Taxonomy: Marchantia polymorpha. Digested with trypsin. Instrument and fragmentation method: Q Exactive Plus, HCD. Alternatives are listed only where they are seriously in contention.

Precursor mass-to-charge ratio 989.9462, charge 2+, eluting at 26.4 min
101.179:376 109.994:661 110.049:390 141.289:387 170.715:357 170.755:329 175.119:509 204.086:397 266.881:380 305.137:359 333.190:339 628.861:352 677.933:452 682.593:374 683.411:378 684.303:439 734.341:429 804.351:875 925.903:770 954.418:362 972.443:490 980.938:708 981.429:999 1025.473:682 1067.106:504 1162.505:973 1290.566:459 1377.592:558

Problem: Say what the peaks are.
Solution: 175.119 = y1 | 333.190 = y3 | 734.341 = y7 | 1025.473 = y9 | 1162.505 = y10 | 1290.566 = y11 | 1377.592 = y12 | 804.351 = y14++ | 925.903 = y17++ | 954.418 = b10 | 980.938 = precursor-H2O++ | 981.429 = precursor-NH3++

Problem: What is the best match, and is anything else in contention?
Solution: GAGSVTESQHYQSAQDSAR
ID confidence: 99%

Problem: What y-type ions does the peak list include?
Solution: y1, y3, y7, y9, y10, y11, y12, y14 and y17.

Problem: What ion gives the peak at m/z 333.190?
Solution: Peak m/z 333.190 -> y3: the last 3 residues (SAR), charge 1+.

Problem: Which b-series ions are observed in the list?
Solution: b10.

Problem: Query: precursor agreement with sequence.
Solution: From the calculated m/z, 989.9461, an error of +0.1 ppm follows.